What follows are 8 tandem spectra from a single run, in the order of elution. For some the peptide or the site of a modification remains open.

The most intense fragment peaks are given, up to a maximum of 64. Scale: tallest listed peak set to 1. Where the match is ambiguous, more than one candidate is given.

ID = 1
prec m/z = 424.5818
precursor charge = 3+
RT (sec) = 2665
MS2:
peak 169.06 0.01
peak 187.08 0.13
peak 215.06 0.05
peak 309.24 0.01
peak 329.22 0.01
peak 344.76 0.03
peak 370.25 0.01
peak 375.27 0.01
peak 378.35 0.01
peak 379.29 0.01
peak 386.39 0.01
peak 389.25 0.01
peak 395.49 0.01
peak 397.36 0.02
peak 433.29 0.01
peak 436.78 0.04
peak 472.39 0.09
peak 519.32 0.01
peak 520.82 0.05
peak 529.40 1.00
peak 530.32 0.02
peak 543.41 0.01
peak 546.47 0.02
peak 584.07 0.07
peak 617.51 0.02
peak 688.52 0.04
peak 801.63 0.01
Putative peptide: DVNAAIAAIK(cam)TK - 0.65 / DVNAAIAAIKTK(cam) - 0.10
Localization is not certain.
Peak assignments, taking the likeliest candidate: 187.08 -> a2, 215.06 -> b2, 344.76 -> y6(2+), 436.78 -> y8(2+), 472.39 -> y9(2+), 529.40 -> y10(2+), 617.51 -> y5, 688.52 -> y6, 801.63 -> y7

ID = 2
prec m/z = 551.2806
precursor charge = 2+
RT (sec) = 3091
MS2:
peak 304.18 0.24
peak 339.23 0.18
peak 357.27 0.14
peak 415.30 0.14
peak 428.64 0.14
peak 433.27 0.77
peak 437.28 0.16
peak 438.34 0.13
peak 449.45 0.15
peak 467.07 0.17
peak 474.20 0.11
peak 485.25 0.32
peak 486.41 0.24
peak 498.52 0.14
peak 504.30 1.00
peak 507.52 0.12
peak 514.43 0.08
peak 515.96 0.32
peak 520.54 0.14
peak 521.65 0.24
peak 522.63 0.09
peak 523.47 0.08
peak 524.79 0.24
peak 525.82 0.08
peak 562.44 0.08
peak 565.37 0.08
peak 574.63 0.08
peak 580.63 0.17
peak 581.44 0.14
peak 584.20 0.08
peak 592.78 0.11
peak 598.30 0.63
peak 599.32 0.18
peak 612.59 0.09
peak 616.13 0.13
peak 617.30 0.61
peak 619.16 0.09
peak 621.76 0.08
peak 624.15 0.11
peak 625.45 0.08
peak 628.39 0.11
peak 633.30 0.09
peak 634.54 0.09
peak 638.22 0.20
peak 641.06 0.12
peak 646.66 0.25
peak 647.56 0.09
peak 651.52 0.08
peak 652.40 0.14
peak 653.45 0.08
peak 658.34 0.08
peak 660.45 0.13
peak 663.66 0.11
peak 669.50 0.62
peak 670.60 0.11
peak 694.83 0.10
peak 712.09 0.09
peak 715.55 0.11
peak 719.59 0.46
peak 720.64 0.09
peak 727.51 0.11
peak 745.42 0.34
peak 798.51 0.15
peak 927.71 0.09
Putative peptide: (fo)-SLQQLAEER - 0.90
Peak assignments: 304.18 -> y2, 339.23 -> b3-H2O, 357.27 -> b3, 433.27 -> y3, 437.28 -> y7(2+), 485.25 -> b4, 504.30 -> y4, 598.30 -> b5, 617.30 -> y5, 652.40 -> b6-NH3, 669.50 -> b6, 670.60 -> b6 M+1, 745.42 -> y6, 798.51 -> b7

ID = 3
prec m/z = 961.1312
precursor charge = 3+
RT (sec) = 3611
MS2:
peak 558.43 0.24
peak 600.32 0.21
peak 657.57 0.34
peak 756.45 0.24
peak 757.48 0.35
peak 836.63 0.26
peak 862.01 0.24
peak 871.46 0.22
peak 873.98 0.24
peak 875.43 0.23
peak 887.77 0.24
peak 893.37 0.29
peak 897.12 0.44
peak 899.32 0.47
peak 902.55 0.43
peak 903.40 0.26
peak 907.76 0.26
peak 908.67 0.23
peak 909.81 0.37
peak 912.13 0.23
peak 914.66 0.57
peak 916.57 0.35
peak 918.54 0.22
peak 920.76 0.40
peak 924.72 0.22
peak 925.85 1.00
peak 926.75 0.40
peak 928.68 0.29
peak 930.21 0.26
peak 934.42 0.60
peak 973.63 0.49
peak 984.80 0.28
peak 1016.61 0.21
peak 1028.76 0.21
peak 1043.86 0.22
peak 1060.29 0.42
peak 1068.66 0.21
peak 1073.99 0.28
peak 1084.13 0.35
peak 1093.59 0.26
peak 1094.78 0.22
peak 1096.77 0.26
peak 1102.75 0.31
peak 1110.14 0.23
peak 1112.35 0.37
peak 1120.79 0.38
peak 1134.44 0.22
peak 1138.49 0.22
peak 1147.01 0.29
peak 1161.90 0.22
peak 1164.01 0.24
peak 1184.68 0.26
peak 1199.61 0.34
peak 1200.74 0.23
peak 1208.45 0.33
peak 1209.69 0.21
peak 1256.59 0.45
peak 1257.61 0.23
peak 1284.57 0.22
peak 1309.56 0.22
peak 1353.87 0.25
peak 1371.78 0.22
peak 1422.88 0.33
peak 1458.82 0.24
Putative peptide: FRGAASSTDSLDTLSN(deam)GPEGC(cam)VVAAVAAR via the M+1 peak - 0.90
From protein: Neurofilament heavy polypeptide (Nefh, P19246) | Taxon: Mus musculus
Peak assignments: 558.43 -> y6, 600.32 -> y12(2+), 657.57 -> y7, 756.45 -> y8, 875.43 -> b9-H2O, 893.37 -> b9, 912.13 -> y28(3+), 916.57 -> y9, 973.63 -> y10, 1093.59 -> b11, 1094.78 -> b11 M+1, 1102.75 -> y11 or y22(2+), 1112.35 -> b22(2+), 1199.61 -> y12, 1200.74 -> y12 M+1, 1208.45 -> b12, 1256.59 -> y13, 1257.61 -> y13 M+1, 1353.87 -> b28(2+), 1371.78 -> y14, 1422.88 -> b14, 1458.82 -> y15

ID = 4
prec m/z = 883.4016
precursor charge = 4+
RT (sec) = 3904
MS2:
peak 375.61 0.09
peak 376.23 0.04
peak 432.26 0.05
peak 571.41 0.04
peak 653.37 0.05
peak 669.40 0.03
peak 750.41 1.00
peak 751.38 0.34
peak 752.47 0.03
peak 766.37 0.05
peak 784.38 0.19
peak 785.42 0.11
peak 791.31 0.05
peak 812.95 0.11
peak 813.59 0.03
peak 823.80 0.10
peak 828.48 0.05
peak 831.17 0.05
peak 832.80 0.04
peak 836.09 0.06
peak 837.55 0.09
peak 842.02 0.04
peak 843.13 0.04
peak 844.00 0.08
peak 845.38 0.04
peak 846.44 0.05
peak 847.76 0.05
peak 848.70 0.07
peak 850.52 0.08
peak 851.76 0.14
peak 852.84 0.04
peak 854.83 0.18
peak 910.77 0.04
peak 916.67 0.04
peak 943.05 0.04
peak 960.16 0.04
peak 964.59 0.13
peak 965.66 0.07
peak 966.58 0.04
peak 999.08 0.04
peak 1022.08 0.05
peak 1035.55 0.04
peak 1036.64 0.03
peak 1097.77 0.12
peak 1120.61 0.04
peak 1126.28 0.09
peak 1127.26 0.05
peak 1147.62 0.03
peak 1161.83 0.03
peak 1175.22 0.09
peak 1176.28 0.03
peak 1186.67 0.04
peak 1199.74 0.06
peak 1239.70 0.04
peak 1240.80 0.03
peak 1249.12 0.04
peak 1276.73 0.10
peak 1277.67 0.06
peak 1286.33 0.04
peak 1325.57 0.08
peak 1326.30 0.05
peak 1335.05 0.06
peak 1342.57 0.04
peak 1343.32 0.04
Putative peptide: SPWGKLDPYDS(ph)SEDDKEYVGFATLPNQVHR - 0.40 / SPWGKLDPYDSS(ph)EDDKEYVGFATLPNQVHR - 0.40
Localization is not certain.
Peak assignments, taking the likeliest candidate: 375.61 -> y6(2+), 653.37 -> y5, 669.40 -> b6, 750.41 -> y6, 751.38 -> y6 M+1, 766.37 -> b7-H2O, 784.38 -> b7, 785.42 -> b7 M+1, 823.80 -> y21-H2O(3+) or b22-H3PO4(3+), 846.44 -> y7-NH3, 964.59 -> y8, 965.66 -> y8 M+1, 1035.55 -> y9, 1036.64 -> y9 M+1, 1097.77 -> b19-H3PO4(2+), 1126.28 -> b20-H3PO4(2+), 1175.22 -> b20(2+), 1186.67 -> y20(2+), 1199.74 -> b21-H3PO4(2+), 1239.70 -> y11, 1240.80 -> y11 M+1, 1276.73 -> y22-H3PO4(2+), 1325.57 -> y22(2+) or b23-H2O(2+)

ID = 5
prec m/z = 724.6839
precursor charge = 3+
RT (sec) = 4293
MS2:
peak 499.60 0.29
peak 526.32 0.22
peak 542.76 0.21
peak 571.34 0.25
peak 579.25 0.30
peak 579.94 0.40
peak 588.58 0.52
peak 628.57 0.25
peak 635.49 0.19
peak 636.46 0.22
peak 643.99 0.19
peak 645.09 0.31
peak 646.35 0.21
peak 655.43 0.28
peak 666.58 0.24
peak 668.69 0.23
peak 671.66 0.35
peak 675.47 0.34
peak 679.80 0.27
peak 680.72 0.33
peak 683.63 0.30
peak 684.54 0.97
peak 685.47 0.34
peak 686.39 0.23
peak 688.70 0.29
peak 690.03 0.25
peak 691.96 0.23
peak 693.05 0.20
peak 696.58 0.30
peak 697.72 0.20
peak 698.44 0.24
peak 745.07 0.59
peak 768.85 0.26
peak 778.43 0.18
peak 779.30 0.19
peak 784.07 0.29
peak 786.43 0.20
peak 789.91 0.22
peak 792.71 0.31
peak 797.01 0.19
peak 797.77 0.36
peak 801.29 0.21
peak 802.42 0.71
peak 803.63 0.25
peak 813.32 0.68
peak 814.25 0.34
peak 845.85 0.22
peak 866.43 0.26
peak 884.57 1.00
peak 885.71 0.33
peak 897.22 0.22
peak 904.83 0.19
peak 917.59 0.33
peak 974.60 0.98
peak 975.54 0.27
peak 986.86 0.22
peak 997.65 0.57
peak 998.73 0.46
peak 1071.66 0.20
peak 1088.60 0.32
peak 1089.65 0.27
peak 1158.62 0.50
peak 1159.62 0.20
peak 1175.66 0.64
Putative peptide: VTEQLIEAISNGDFES(fo)YTK - 0.55 / VTEQLIEAISNGDFESYT(fo)K - 0.35
Localization is not certain.
Peak assignments, taking the likeliest candidate: 499.60 -> b9(2+), 526.32 -> y4, 588.58 -> y10(2+), 628.57 -> b12(2+), 645.09 -> y11(2+), 655.43 -> y5, 680.72 -> y12(2+), 684.54 -> b6, 685.47 -> b6 M+1, 745.07 -> y13(2+), 802.42 -> y6, 884.57 -> b8, 885.71 -> b8 M+1, 917.59 -> y7, 974.60 -> y8, 975.54 -> y8 M+1, 986.86 -> y17(2+), 997.65 -> b9, 998.73 -> b9 M+1, 1088.60 -> y9, 1089.65 -> y9 M+1, 1175.66 -> y10

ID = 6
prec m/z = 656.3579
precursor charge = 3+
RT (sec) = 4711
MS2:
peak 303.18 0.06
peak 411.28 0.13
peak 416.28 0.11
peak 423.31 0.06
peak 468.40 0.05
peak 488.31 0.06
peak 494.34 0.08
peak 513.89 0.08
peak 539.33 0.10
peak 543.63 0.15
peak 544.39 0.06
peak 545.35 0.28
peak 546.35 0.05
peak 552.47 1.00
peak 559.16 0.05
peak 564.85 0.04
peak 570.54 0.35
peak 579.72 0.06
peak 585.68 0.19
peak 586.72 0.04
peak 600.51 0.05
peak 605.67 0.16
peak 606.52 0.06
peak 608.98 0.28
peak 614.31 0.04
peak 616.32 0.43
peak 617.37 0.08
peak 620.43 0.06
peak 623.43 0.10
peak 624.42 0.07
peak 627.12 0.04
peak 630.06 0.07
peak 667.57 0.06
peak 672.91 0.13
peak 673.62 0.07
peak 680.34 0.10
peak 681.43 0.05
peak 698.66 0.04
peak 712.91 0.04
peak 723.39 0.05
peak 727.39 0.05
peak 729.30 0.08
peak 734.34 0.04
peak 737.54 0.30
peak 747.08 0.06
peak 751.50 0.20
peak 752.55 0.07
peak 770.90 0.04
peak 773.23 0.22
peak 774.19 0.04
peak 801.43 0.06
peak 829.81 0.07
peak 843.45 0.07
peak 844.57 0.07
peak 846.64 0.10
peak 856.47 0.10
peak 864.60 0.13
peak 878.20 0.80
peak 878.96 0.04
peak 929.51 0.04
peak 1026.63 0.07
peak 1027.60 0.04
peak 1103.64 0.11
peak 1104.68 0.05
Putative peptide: (fo)-IAPLAEGALPYNLAELQR - 0.85
Peak assignments: 303.18 -> y2, 416.28 -> y3, 423.31 -> b4, 494.34 -> b5, 545.35 -> y4, 546.35 -> y4 M+1, 552.47 -> y9(2+), 608.98 -> y10(2+), 616.32 -> y5, 617.37 -> y5 M+1, 623.43 -> b6, 672.91 -> y12(2+), 680.34 -> b7, 681.43 -> b7 M+1, 729.30 -> y6, 737.54 -> y13(2+), 751.50 -> b8, 752.55 -> b8 M+1, 773.23 -> y14(2+), 843.45 -> y7, 864.60 -> b9, 878.20 -> y16(2+), 1103.64 -> y9, 1104.68 -> y9 M+1

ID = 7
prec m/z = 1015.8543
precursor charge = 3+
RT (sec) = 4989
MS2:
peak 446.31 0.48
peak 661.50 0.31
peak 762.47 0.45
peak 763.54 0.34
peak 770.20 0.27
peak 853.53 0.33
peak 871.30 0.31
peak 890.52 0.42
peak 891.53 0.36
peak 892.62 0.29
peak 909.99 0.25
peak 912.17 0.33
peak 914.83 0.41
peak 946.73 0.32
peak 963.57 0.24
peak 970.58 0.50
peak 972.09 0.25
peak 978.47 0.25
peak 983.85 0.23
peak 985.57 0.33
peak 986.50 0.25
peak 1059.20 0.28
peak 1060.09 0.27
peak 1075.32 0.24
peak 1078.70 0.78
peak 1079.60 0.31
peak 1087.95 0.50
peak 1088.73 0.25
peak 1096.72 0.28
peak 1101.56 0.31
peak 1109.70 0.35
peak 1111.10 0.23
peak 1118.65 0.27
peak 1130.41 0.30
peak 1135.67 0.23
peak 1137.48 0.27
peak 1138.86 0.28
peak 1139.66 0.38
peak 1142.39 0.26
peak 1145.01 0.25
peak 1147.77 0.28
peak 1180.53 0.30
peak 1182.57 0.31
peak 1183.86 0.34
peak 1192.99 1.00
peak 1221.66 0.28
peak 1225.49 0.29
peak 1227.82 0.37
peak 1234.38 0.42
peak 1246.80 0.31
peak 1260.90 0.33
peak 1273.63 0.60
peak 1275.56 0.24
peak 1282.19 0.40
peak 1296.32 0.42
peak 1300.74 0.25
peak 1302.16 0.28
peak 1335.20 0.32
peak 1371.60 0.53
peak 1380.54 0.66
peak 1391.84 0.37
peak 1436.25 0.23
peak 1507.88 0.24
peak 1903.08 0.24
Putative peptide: ASQPVAESTPAGLGAAVYEEILQ(deam)TSQSIAR - 0.60
Peak assignments: 446.31 -> y4, 661.50 -> y6, 762.47 -> y7, 770.20 -> y13(2+) or b8, 853.53 -> b9-H2O, 871.30 -> b9, 890.52 -> y16(2+), 909.99 -> y17-H2O(2+), 1087.95 -> y21(2+), 1096.72 -> b12, 1138.86 -> y22(2+), 1142.39 -> b23(2+), 1182.57 -> y23(2+), 1192.99 -> b24(2+), 1227.82 -> b25-H2O(2+), 1246.80 -> y11 or y24(2+), 1282.19 -> y25(2+), 1300.74 -> b26(2+), 1335.20 -> b27-H2O(2+), 1380.54 -> y27(2+), 1391.84 -> b28-H2O(2+), 1436.25 -> b29(2+), 1507.88 -> b17

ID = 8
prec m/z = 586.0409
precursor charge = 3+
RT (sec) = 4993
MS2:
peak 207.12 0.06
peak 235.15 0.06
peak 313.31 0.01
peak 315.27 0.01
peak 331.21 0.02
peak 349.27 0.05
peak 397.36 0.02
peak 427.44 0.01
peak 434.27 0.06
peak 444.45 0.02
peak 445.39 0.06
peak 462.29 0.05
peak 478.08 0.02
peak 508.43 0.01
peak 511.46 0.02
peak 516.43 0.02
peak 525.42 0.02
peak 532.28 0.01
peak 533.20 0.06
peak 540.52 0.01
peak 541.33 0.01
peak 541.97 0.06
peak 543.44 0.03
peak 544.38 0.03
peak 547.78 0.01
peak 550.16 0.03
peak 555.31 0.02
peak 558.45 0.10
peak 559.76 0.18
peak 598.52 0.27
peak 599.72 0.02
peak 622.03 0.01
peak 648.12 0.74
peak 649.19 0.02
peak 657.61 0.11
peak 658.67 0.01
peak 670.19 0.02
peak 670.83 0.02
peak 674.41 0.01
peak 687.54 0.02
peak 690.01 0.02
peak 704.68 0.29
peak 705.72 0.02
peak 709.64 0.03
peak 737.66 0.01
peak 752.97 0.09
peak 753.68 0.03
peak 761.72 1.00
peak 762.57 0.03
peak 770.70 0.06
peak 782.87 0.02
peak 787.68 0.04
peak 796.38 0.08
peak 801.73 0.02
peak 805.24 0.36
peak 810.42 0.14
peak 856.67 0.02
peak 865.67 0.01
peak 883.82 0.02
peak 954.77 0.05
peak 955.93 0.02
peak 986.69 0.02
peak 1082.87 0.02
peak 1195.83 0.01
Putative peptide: FSNLVLQALLVLLK(cam)K - 0.65 / FSNLVLQALLVLLKK(cam) - 0.05
Localization is not certain.
Peak assignments, taking the likeliest candidate: 207.12 -> a2, 235.15 -> b2, 349.27 -> b3, 445.39 -> y3, 462.29 -> b4, 543.44 -> b5-H2O, 544.38 -> b5-NH3, 558.45 -> y4, 598.52 -> y10(2+), 648.12 -> y11(2+), 657.61 -> y5, 658.67 -> y5 M+1, 704.68 -> y12(2+), 752.97 -> y13-NH3(2+) or y13-H2O(2+), 753.68 -> y6-NH3, 761.72 -> y13(2+), 770.70 -> y6, 805.24 -> y14(2+), 883.82 -> y7, 954.77 -> y8, 955.93 -> y8 M+1, 986.69 -> b9, 1082.87 -> y9

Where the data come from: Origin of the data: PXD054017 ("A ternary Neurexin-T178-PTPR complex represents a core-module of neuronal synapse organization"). Species in the dataset: Mus musculus and Rattus norvegicus. Recorded for this sample: material: brain membrane fraction; treatment: affinity purification with anti-RTN4R; method: Orbitrap Elite, CID top10. Proteolysis: trypsin. The fragment scans are low resolution (about ±0.5 m/z).